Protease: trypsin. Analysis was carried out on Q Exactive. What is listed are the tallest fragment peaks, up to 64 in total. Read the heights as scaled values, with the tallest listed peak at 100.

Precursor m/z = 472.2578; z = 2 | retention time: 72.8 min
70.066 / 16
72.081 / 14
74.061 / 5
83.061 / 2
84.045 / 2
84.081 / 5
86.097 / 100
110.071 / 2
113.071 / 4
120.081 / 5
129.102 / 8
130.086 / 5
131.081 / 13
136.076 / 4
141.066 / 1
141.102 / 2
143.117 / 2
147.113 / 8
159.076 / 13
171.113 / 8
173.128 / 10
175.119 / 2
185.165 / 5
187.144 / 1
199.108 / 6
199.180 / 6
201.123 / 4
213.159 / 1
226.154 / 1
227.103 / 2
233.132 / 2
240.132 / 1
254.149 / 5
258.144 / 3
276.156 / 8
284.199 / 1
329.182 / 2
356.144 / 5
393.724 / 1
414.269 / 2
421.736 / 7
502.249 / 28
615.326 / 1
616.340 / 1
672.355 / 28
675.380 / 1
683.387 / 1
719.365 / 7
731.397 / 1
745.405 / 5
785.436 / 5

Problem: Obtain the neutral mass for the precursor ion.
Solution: 942.501 Da, where the mass equals 2 times (m/z − 1.00728).

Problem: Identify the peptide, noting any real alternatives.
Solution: ASIGLPEEK
How sure: 99%

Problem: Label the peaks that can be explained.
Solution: 147.11 y1 | 276.16 y2 | 502.25 y4 | 672.36 y6 | 785.44 y7 | 159.08 b2 | 329.18 b4 | 129.10 y1-H2O | 130.09 y1-NH3 | 258.14 y2-H2O | 141.07 b2-H2O | 254.15 b3-H2O | 131.08 a2 | 143.12 int(IG-CO) | 171.11 int(IG) | 173.13 int(SI-CO) | 199.11 int(PE-CO) | 201.12 int(SI) | 227.10 int(PE) | 284.20 int(IGL) | 356.14 int(PEE) | 70.07 imm(P) | 84.05 imm(E-H2O) | 84.08 imm(K-NH3) | 86.10 imm(L/I)

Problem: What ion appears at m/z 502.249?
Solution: m/z 502.249 is identified as y4, representing the last 4 residues (PEEK), charge 1+.